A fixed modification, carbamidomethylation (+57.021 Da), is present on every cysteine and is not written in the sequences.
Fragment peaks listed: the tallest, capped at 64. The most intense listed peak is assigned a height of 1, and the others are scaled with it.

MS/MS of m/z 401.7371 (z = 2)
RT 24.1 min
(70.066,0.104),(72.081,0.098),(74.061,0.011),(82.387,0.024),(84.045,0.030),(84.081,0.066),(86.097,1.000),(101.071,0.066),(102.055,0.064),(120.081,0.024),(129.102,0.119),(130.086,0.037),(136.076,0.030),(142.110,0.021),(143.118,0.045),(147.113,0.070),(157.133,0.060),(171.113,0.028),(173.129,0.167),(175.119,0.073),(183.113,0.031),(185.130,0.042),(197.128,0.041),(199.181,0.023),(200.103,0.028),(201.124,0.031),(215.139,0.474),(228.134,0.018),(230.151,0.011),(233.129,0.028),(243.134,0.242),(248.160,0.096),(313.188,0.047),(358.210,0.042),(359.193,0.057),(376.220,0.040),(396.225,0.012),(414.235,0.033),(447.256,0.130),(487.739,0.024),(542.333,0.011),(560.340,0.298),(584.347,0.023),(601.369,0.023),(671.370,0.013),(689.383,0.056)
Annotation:
mz,ion
147.113,y1 +K
248.160,y2 +T
376.220,y3 +Q
447.256,y4 +A
560.340,y5 +L
689.383,y6 +E
243.134,b2 +LE
129.102,y1-18
130.086,y1-17
230.151,y2-18
358.210,y3-18
359.193,y3-17
542.333,y5-18
671.370,y6-18
215.139,a2
157.133,internal LA-28
185.130,internal LA
200.103,internal AQ
313.188,internal LAQ
414.235,internal LAQT
74.061,immonium T
84.045,immonium E-18
84.081,immonium K-17
86.097,immonium L/I
101.071,immonium Q
102.055,immonium E
Rank 1: LELAQTK (prob. 98%)
Modifications: none
Chemical formula: C35H63N9O12
Monoisotopic mass: 801.4596 Da
Explained intensity: 78%
Bonds covered: 6 of 6
Observed mass: 801.460 Da

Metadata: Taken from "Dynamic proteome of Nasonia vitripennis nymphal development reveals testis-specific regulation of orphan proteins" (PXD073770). Origin (species): Nasonia vitripennis. Enzyme: trypsin. Measured on Q Exactive HF.